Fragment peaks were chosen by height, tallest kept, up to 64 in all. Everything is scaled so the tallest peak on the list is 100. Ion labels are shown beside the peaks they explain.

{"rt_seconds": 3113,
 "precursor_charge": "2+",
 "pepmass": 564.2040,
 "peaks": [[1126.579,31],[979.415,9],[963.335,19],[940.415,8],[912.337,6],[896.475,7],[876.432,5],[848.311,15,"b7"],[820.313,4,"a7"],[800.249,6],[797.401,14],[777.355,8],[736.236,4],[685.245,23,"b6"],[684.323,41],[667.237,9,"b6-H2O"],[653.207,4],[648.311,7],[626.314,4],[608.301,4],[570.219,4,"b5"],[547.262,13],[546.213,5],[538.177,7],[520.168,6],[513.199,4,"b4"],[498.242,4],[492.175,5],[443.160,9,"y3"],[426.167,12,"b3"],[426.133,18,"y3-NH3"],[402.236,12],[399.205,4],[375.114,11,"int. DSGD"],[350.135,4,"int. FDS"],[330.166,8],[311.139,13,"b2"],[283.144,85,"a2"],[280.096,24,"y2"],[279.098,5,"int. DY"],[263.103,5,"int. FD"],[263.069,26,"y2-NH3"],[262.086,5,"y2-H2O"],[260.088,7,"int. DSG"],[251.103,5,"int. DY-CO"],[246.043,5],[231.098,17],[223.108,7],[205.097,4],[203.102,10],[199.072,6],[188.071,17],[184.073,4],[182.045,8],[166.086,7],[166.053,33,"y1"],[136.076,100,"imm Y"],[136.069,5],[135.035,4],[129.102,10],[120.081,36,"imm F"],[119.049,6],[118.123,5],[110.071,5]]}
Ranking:
#1 YFDSGDYNM[+15.9949]: 99%
Modified residues: oxidation on M9 | Elemental formula: C49H62N10O19S | Monoisotopic mass: 1126.3913 Da | Precursor mass error: +1.9 ppm | Explained intensity: 56% | Bonds covered: 7 of 8 | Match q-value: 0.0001 | Neutral mass: 1126.393 Da

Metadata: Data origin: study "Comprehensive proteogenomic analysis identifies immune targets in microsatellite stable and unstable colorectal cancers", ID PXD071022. Sample species: Homo sapiens. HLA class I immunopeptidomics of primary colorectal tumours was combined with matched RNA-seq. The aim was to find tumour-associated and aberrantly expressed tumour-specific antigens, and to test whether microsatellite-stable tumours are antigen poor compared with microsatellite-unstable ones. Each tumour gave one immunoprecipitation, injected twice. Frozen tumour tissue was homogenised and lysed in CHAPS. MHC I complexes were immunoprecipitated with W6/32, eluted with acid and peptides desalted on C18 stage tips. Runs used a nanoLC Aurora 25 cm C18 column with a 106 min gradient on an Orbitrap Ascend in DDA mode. The sample: material: primary tumor tissue (sigmoid colon); clinical group: colon adenocarcinoma; extract: HLA class I peptides (W6/32 immunoprecipitation). Data were acquired on peptides that had not been treated with a protease. Analysis was carried out on Orbitrap Ascend.